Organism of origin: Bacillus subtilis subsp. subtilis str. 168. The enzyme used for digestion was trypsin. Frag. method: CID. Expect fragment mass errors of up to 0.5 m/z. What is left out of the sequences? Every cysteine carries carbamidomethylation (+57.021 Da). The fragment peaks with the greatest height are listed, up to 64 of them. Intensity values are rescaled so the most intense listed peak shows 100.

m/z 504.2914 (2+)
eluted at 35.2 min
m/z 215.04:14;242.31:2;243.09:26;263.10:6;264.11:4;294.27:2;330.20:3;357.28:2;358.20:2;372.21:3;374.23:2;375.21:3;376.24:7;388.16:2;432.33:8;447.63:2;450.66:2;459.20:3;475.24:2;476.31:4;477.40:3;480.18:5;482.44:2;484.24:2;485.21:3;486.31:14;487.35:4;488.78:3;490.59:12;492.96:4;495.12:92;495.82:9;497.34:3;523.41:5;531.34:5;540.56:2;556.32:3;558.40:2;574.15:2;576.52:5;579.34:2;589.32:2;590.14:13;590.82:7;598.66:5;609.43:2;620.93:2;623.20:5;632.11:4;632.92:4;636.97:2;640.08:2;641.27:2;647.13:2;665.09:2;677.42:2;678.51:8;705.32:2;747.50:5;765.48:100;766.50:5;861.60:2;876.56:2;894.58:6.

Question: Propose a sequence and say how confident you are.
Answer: LESFVTALK
Estimated confidence: 0.99

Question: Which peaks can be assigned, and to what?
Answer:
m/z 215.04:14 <a2>;242.31:2 <n/a>;243.09:26 <b2>;263.10:6 <n/a>;264.11:4 <n/a>;294.27:2 <n/a>;330.20:3 <b3>;357.28:2 <n/a>;358.20:2 <n/a>;372.21:3 <n/a>;374.23:2 <n/a>;375.21:3 <n/a>;376.24:7 <n/a>;388.16:2 <n/a>;432.33:8 <y4>;447.63:2 <n/a>;450.66:2 <n/a>;459.20:3 <b4-H2O>;475.24:2 <n/a>;476.31:4 <n/a>;477.40:3 <n/a>;480.18:5 <n/a>;482.44:2 <n/a>;484.24:2 <n/a>;485.21:3 <n/a>;486.31:14 <n/a>;487.35:4 <n/a>;488.78:3 <n/a>;490.59:12 <n/a>;492.96:4 <n/a>;495.12:92 <precursor-H2O^2>;495.82:9 <n/a>;497.34:3 <n/a>;523.41:5 <n/a>;531.34:5 <y5>;540.56:2 <n/a>;556.32:3 <n/a>;558.40:2 <n/a>;574.15:2 <n/a>;576.52:5 <n/a>;579.34:2 <n/a>;589.32:2 <n/a>;590.14:13 <n/a>;590.82:7 <n/a>;598.66:5 <n/a>;609.43:2 <n/a>;620.93:2 <n/a>;623.20:5 <n/a>;632.11:4 <n/a>;632.92:4 <n/a>;636.97:2 <n/a>;640.08:2 <n/a>;641.27:2 <n/a>;647.13:2 <n/a>;665.09:2 <n/a>;677.42:2 <b6>;678.51:8 <y6>;705.32:2 <n/a>;747.50:5 <y7-H2O>;765.48:100 <y7>;766.50:5 <y7 isotope>;861.60:2 <n/a>;876.56:2 <n/a>;894.58:6 <y8>.

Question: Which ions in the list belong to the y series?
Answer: y4, y5, y6, y7 and y8.

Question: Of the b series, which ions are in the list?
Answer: b2, b3 and b6.